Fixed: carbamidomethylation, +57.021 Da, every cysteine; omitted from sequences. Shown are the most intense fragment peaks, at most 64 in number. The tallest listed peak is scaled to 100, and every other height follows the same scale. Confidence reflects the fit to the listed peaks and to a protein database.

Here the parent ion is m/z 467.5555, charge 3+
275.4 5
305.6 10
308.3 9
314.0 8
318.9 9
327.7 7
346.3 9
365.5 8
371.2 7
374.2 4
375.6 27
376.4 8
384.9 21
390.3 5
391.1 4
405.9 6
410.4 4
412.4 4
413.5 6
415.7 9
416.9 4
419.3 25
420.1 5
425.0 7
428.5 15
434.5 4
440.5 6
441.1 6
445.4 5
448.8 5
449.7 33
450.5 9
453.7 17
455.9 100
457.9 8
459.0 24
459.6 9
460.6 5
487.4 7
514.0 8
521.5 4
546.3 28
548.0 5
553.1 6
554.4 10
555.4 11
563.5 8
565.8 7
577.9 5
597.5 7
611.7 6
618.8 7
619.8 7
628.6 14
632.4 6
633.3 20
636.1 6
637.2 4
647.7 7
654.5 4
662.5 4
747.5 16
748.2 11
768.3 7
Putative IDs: {"HHDYTNSSLAQK": 0.99}
PTMs: none
Elemental formula: C59H89N19O21
Precursor mass error: -2.4 ppm
Matched intensity: 24%
Bonds covered: 7 of 11
Observed mass: 1399.645 Da
Interpreted peaks: y(3) (346.3), y(4) (459.6), y(5) (546.3), y(6) (633.3), y(7) (747.5), b(3) (390.3), b(4) (553.1), b(6) (768.3), b(6)++ (384.9), b(7)++ (428.5), b(7)-H2O++ or b(11)+++ (419.3)

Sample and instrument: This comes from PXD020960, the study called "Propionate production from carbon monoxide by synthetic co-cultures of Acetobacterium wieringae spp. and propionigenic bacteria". The study's record names Acetobacterium wieringae and Anaerotignum neopropionicum DSM 3847. Sample details: strain: Acetobacterium wieringae strain JM + Anaerotignum neopropionicum DSM 3847; material: cell pellet; treatment: carbon monoxide with 20 mM acetate; medium: basal medium with 1 mM formate, 0.1 g/L yeast extract, 20 mM acetate, CO/N2/CO2 (50:30:20) headspace; time: day 15; extract: SDS lysate, in-gel trypsin digest; fraction: gel slice 1. The digestion used trypsin. Fragmentation was carried out by CID, with LTQ Orbitrap as the instrument. Fragment masses are of low resolution, good to about 0.5 m/z.